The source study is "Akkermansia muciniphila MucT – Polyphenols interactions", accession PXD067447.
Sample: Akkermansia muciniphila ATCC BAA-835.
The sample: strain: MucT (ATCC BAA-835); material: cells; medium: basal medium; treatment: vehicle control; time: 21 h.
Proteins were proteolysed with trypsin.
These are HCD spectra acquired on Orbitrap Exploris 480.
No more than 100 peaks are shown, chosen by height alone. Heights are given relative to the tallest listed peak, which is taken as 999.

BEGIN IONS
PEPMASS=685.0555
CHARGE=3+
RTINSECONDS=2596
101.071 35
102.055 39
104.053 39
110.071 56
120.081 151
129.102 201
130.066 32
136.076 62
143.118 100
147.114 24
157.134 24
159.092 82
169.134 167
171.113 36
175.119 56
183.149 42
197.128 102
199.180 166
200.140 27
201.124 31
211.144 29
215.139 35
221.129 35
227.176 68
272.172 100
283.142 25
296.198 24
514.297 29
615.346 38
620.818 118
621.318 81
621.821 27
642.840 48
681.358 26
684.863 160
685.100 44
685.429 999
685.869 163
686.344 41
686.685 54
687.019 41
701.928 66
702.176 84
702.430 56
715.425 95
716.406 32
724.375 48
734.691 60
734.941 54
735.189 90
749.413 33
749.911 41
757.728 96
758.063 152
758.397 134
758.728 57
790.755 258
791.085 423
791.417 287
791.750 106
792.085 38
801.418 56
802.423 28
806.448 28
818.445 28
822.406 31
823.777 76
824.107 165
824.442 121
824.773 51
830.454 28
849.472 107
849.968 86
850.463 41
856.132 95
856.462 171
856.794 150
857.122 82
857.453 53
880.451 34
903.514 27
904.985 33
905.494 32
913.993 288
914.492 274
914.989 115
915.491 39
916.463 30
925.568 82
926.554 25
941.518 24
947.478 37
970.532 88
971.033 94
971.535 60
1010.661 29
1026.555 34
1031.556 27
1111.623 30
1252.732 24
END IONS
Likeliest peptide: ILESLIRAGALDWTLEPR
ID confidence: near certain
Next best: none close
PTMs: none | Chemical formula: C93H153N25O27 | Theoretical neutral mass: 2052.1368 Da | Precursor error: +3.8 ppm | Intensity explained: 24% | Bonds covered: 10 of 17 | From protein: DNA polymerase III subunit alpha (Amuc_0374, B2UNA1) | Position in protein: 895-912 | Organism: Akkermansia muciniphila
Peak annotations: E immonium at 102.055 | W immonium at 159.092 | y1 at 175.119 | a2 at 199.180 | b2 at 227.176 | y2 at 272.172 | y4 at 514.297 | y5 at 615.346 | y13²⁺ at 749.413 | y13²⁺ M+1 at 749.911 | y6 at 801.418 | y6 M+1 at 802.423 | y15²⁺ at 849.472 | y15²⁺ M+1 at 849.968 | y15²⁺ M+2 at 850.463 | y16-H2O²⁺ at 904.985 | y16-H2O²⁺ M+1 at 905.494 | y16²⁺ at 913.993 | y16²⁺ M+1 at 914.492 | y16²⁺ M+2 at 914.989 | y16²⁺ M+3 at 915.491 | y7 at 916.463 | y17²⁺ at 970.532 | y17²⁺ M+1 at 971.033 | y17²⁺ M+2 at 971.535 | b12 at 1252.732